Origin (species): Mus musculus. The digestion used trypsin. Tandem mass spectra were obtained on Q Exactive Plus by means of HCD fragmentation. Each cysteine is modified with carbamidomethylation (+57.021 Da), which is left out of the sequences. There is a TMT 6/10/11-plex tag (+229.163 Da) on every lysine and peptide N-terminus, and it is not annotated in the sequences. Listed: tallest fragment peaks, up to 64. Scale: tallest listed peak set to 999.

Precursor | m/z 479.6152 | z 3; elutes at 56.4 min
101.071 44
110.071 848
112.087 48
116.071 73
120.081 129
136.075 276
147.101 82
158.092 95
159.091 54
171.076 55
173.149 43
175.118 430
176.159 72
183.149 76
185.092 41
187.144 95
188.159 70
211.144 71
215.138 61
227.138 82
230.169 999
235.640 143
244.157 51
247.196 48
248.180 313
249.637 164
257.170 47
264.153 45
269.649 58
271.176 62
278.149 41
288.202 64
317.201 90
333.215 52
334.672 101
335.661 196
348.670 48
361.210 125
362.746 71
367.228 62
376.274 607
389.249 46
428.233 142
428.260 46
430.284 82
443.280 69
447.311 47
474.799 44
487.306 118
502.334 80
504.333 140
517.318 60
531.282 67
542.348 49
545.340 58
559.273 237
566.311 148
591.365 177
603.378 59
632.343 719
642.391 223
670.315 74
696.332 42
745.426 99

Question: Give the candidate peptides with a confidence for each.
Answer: SLSDLTSQK (0.99)

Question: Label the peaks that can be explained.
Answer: 230.169 = cleaved tag; 632.343 = b4; 376.274 = y1; 591.365 = y3; 504.333 = y2; 487.306 = y2-NH3; 745.426 = b5; 317.201 = b1; 430.284 = b2; 517.318 = b3; 244.157 = y2-NH3^2; 101.071 = Q immonium